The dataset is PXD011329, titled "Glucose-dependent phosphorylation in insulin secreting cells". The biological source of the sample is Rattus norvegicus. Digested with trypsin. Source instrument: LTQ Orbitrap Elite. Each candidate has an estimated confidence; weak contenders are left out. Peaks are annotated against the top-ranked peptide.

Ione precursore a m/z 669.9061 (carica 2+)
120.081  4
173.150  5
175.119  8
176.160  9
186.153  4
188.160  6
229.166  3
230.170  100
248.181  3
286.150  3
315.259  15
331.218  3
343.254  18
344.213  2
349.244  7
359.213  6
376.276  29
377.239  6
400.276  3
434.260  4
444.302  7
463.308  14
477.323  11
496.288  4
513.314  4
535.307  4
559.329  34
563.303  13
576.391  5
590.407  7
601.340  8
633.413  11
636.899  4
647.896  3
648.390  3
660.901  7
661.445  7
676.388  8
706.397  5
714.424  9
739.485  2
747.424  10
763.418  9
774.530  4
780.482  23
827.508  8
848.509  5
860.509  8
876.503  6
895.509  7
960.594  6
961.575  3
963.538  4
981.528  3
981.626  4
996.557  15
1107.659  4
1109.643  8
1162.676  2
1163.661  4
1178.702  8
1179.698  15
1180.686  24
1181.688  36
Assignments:
ion	m/z
y1	376.276
y2	463.308
y3	576.391
y4	633.413
y5	780.482
y6	895.509
y7	996.557
b1	343.254
b2	444.302
b3	559.329
b4	706.397
b5	763.418
b6	876.503
b7	963.538
a1	315.259
a6	848.509
parent-H2O^2	660.901
imm(F)	120.081
cleaved tag	230.170
Proposed peptide: (+229.16)-LTDFGLSK(+229.16), 65% / (+229.16)-ITDFGLSK(+229.16), 35%
The sequence fits with Ile and with Leu.
Observed mass: 1337.798 Da